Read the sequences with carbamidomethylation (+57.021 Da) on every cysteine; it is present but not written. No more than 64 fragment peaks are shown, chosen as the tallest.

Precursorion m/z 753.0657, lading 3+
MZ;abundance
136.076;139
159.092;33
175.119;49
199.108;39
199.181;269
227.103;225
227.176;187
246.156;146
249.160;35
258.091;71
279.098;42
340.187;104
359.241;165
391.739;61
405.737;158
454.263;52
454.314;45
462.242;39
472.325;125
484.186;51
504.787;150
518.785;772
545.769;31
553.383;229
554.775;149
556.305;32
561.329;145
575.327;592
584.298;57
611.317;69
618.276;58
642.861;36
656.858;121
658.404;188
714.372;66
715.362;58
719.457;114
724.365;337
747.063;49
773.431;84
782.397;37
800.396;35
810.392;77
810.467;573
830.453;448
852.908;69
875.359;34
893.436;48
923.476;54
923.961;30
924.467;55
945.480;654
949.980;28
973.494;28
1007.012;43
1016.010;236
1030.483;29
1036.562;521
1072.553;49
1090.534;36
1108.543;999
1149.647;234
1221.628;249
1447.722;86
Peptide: LLARVPCPEIYDGDWLLAR, 0.99
Modified residues: only the fixed ones
Matched intensity: 90%
Residues whose order the peaks leave open: A3-R4, P6-C7
Peaks accounted for: 175.119 -> y1, 246.156 -> y2, 359.241 -> y3, 472.325 -> y4, 658.404 -> y5, 773.431 -> y6, 830.453 -> y7, 945.480 -> y8, 1108.543 -> y9, 554.775 -> y9^2, 1221.628 -> y10, 611.317 -> y10^2, 1447.722 -> y12, 724.365 -> y12^2, 852.908 -> y14^2, 1016.010 -> y17^2, 1072.553 -> y18^2, 227.176 -> b2, 454.314 -> b4, 553.383 -> b5, 810.467 -> b7, 405.737 -> b7^2, 454.263 -> b8^2, 1036.562 -> b9, 518.785 -> b9^2, 1149.647 -> b10, 575.327 -> b10^2, 656.858 -> b11^2, 714.372 -> b12^2, 800.396 -> b14^2, 893.436 -> b15^2, 949.980 -> b16^2, 1090.534 -> y9-H2O, 545.769 -> y9-H2O^2, 715.362 -> y12-H2O^2, 1007.012 -> y17-H2O^2, 199.181 -> a2, 747.063 -> p-H2O^3, 199.108 -> int. PE-CO, 227.103 -> int. PE, 258.091 -> int. PC, 279.098 -> int. YD, 340.187 -> int. PEI, 484.186 -> int. PCPE, 618.276 -> int. PEIYD, 136.076 -> Imm-Y, 159.092 -> Imm-W

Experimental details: Conditions of this sample: run type: standard. Fragmentation | HCD. The peptides are synthetic standards.